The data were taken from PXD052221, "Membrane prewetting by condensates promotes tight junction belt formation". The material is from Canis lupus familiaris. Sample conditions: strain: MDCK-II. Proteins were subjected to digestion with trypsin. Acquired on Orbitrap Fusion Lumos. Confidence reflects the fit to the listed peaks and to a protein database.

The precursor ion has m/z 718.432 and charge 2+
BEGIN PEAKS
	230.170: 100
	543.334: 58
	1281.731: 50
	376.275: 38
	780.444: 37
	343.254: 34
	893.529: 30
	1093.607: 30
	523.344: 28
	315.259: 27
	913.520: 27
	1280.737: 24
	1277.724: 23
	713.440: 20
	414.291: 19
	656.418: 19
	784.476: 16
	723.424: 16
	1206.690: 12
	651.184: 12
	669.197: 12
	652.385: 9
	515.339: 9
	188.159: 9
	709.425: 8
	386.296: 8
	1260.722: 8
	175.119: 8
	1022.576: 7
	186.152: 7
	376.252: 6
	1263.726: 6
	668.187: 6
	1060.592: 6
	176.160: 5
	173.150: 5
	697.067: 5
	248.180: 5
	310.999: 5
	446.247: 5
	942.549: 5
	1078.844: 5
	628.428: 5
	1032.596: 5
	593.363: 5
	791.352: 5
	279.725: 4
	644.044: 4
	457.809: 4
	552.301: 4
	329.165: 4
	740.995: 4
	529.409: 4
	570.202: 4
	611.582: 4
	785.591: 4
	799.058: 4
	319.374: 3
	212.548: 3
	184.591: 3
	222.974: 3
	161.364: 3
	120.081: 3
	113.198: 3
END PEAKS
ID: (tmt)-LAELGAEFK(tmt) 0.99
Molecular formula: C61[13C]8H112N12[15N]2O18
Theoretical neutral mass: 1434.8488 Da
Intensity explained: 65%
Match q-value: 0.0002
Taxon: Canis lupus
Observed mass: 1434.849 Da
Stretches of unproven order: none
What each peak is:
120.08 → F immonium
230.17 → whole tag
315.26 → a1
343.25 → b1
376.28 → y1
386.30 → a2
414.29 → b2
515.34 → a3
523.34 → y2
543.33 → b3
652.39 → y3
656.42 → b4
709.43 → precursor-H2O²⁺
713.44 → b5
723.42 → y4
780.44 → y5
784.48 → b6
893.53 → y6
913.52 → b7
1022.58 → y7
1032.60 → a8
1060.59 → b8
1093.61 → y8